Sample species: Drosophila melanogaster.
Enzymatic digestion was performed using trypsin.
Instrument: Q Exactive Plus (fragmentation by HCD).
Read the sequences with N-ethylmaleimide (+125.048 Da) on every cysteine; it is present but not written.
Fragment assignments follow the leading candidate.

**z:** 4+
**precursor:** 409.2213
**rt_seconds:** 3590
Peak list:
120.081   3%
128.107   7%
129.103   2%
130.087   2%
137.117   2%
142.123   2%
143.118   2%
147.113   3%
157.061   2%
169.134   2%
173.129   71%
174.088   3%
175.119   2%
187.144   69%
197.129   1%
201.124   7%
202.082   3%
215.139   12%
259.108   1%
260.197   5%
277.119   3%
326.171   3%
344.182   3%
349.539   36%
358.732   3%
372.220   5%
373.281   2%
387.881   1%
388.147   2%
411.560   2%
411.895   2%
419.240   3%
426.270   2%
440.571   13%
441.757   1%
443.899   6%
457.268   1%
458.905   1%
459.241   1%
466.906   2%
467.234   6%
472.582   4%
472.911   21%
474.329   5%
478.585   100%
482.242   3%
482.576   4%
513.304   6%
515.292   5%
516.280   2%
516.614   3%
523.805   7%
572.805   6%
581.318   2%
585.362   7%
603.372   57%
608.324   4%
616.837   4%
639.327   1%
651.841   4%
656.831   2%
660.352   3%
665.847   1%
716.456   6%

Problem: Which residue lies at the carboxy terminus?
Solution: R, that is, arginine.

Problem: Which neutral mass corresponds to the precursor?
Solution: 1632.856 Da [(m/z − 1.00728) × 4].

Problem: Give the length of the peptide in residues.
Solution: The peptide has 14 residues.

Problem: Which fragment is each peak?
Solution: 478.585 (y12³⁺) | 173.129 (a2) | 349.539 (y8³⁺) | 440.571 (y11³⁺) | 523.805 (y8²⁺) | 201.124 (b2) | 572.805 (y9-NH3²⁺) | 515.292 (y8-NH3²⁺) | 372.220 (y6²⁺) | 651.841 (y11-NH3²⁺) | 616.837 (y10²⁺) | 660.352 (y11²⁺) | 120.081 (imm F) | 174.088 (internal NS-CO) | 516.614 (y13³⁺ 13C) | 202.082 (internal NS) | 419.240 (y3) | 411.895 (y10³⁺ 13C) | 516.280 (y13³⁺) | 175.119 (y1) | 411.560 (y10³⁺) | 388.147 (internal NSAD) | 581.318 (y9²⁺) | 387.881 (y9³⁺) | 441.757 (y7-NH3²⁺)

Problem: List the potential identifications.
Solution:
- SINSADFRPARPFR: firm
Another precursor seems to contribute: TIETILK [z=2] - 147.113 (y1) | 215.139 (b2) | 260.197 (y2) | 344.182 (b3) | 373.281 (y3) | 474.329 (y4) | 603.372 (y5) | 716.456 (y6)